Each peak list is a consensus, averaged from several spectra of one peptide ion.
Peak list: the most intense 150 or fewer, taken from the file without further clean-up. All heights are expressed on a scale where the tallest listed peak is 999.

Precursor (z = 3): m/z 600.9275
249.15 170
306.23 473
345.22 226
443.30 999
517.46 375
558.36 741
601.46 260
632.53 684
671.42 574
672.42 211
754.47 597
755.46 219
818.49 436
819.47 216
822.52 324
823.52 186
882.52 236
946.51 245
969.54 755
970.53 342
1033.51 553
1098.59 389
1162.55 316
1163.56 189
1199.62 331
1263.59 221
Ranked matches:
1. FDAGFTESQM[+15.9949]LDHMR 98%
Mods: oxidation on M10; Formula: C76H113N21O26S2; Calculated mass: 1799.7607 Da; Share of listed intensity explained: 63%; Cleavages seen: 9 of 14; Order not shown by the fragments: F1-F5, M14-R15
Interpreted peaks:
mz,ion
306.23,y2
345.22,y8+++
443.30,y3
517.46,y8++
558.36,y4
632.53,y10++
671.42,y5
672.42,y5 isotope
818.49,y6
819.47,y6 isotope
946.51,y7
1033.51,y8
1162.55,y9
1163.56,y9 isotope
1263.59,y10

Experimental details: The sample analysed here came from Zea mays. Fragmentation | HCD. Expect fragment mass errors of up to 0.5 m/z.